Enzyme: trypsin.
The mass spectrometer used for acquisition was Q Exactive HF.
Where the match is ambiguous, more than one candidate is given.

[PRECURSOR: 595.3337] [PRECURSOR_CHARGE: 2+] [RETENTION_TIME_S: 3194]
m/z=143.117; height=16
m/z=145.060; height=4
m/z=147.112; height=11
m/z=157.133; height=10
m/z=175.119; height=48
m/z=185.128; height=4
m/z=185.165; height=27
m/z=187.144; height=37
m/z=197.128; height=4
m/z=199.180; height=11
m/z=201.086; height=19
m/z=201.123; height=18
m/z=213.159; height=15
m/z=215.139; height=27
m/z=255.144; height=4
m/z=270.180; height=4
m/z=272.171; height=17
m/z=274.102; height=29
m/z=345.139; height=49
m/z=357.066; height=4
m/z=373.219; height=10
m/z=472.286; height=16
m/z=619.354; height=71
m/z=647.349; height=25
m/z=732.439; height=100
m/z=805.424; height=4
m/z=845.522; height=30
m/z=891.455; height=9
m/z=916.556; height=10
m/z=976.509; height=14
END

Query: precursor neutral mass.
1188.653 Da, which is the difference m/z − 1.00728 multiplied by 2.

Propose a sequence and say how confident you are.
SGEAILFVTPR (99%)

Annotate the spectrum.
b(2) = 145.06; int AI-CO = 157.13; y(1) = 175.12; int AI = 185.13; int EA = 201.09; int VT = 201.12; y(2)-NH3 = 255.14; y(2) = 272.17; b(3) = 274.10; b(4) = 345.14; y(3) = 373.22; y(4) = 472.29; y(5) = 619.35; y(6) = 732.44; y(7) = 845.52; y(8) = 916.56

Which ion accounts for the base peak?
The peak at m/z 732.439 is assigned to y(6), which represents the last 6 residues (LFVTPR), charge 1+.

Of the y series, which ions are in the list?
y1, y2, y3, y4, y5, y6, y7 and y8.

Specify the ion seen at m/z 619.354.
It is y(5) at m/z 619.354: the last 5 residues (FVTPR), charge 1+.